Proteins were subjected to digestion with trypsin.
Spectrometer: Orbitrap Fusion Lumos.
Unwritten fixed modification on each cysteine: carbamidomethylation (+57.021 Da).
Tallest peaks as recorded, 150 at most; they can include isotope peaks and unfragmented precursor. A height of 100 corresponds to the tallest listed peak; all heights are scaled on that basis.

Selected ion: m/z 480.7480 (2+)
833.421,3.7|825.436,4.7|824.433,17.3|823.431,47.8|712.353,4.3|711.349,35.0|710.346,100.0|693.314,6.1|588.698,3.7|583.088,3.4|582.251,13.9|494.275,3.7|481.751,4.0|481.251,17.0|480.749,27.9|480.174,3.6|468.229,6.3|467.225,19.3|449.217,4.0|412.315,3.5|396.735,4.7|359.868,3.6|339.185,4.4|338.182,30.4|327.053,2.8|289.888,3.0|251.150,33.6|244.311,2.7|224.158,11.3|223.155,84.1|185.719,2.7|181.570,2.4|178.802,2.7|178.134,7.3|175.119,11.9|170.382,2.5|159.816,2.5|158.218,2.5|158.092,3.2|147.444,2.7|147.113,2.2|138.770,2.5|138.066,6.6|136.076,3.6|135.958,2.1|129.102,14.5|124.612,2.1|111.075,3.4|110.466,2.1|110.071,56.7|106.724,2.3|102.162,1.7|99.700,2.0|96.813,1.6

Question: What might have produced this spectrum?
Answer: HIKDEYR
Probability correct: 0.99

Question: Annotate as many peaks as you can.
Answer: 175.119 -> y_1 | 338.182 -> y_2 | 467.225 -> y_3 | 582.251 -> y_4 | 710.346 -> y_5 | 823.431 -> y_6 | 251.150 -> b_2 | 494.275 -> b_4 | 158.092 -> y_1-17 | 449.217 -> y_3-18 | 693.314 -> y_5-17 | 223.155 -> a_2 | 480.749 -> precursor^2 | 110.071 -> Imm-H | 136.076 -> Imm-Y | 111.075 -> Imm-H iso1 | 224.158 -> a_2 iso1 | 339.185 -> y_2 iso1 | 468.229 -> y_3 iso1 | 481.251 -> precursor^2 iso1 | 481.751 -> precursor^2 iso2 | 711.349 -> y_5 iso1 | 712.353 -> y_5 iso2 | 824.433 -> y_6 iso1 | 825.436 -> y_6 iso2

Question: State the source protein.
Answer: Carbonic anhydrase 2 (Fjoh_4763, A5FAL3), residues 123 to 129.